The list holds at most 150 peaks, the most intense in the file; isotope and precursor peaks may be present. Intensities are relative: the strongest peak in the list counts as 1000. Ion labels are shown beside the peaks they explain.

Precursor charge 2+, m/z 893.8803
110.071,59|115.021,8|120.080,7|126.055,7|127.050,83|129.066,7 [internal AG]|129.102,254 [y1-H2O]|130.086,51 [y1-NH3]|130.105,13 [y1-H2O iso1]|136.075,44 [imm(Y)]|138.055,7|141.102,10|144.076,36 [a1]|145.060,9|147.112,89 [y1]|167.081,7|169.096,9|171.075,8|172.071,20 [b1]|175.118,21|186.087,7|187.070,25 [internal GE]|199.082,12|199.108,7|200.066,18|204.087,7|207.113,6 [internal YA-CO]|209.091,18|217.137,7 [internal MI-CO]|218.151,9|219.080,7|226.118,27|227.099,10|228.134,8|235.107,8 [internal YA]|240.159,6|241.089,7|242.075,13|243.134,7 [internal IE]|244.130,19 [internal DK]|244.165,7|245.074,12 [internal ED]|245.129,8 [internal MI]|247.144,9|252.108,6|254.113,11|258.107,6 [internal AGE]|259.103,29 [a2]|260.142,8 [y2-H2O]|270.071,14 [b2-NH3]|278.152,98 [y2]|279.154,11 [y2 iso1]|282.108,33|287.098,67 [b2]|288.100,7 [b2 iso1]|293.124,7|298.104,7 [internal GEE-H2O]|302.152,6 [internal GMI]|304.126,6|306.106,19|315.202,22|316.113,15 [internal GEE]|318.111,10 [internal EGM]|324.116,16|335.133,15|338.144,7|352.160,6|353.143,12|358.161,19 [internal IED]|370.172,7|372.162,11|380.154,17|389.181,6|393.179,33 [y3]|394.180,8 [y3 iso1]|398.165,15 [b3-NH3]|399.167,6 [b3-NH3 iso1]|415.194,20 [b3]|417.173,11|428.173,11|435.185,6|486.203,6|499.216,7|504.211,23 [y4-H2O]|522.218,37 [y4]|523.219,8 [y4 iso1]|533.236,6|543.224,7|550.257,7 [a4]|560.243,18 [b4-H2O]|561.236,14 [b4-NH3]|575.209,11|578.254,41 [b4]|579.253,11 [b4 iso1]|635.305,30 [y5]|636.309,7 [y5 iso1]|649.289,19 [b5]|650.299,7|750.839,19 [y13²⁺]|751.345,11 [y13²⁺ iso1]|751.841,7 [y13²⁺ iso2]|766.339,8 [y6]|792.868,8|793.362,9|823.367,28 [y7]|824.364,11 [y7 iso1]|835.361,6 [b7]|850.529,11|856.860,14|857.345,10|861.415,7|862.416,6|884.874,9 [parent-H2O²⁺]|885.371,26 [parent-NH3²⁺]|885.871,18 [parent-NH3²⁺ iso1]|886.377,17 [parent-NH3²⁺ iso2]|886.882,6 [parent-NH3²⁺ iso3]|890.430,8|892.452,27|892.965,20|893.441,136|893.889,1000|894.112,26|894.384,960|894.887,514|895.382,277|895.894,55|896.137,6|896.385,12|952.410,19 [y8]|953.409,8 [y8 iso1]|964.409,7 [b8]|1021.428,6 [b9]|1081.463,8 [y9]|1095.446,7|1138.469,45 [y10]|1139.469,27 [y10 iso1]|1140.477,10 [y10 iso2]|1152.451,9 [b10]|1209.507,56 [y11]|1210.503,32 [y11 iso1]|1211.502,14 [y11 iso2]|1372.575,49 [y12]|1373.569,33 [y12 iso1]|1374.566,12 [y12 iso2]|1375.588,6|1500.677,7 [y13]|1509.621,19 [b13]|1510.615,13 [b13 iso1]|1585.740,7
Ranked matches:
1. [+57.0215]-NDKYAGEEGMIEDMK (85%)
Chemical formula: C73H115N19O29S2
Calculated monoisotopic mass: 1785.7550 Da
Precursor mass error: -5.0 ppm
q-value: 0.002
Protein match: Protein polybromo-1 (PBRM1, Q86U86)
Position in protein: 577-591
Taxon: Homo sapiens

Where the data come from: This sample is of Homo sapiens origin. Sample conditions: strain: Expi293F; material: purified recombinant PBAF complex bound to acetylated nucleosome; treatment: DSS cross-linking with ADP-BeF3. Digest: trypsin. The peptide ions were fragmented by HCD; the mass spectrometer was Q Exactive.